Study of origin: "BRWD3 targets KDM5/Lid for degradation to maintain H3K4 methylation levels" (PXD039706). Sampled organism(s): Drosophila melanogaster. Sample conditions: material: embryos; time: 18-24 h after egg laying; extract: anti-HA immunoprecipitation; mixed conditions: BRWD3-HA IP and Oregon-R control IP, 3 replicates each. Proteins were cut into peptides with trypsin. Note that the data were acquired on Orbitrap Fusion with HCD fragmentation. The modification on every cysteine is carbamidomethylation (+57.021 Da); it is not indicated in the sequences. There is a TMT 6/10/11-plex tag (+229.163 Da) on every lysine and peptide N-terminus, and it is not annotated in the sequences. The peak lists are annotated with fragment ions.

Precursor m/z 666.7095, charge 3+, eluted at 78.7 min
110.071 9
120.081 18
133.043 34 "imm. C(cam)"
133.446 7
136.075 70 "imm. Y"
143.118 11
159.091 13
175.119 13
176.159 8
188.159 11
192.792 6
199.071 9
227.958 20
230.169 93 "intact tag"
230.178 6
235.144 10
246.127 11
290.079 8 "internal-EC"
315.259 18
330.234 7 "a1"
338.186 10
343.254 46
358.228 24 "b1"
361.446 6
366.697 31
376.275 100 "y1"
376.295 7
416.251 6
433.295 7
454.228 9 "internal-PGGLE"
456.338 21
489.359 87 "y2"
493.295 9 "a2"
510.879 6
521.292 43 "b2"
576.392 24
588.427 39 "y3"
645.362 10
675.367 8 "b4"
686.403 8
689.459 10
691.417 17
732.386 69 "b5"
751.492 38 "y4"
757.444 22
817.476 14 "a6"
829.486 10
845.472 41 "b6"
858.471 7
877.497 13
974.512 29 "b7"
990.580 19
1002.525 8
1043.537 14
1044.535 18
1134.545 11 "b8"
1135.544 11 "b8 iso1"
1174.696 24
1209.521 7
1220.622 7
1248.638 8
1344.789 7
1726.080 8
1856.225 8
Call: QYPGGLECLYVIK, probability 99%
PTMs: only the fixed ones; Theoretical neutral mass: 1997.1062 Da; Explained intensity: 57%; Backbone bonds with an ion: 11 of 12; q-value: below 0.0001; Species: Drosophila melanogaster; Measured neutral mass: 1997.107 Da; Stretches of unproven order: P3-G4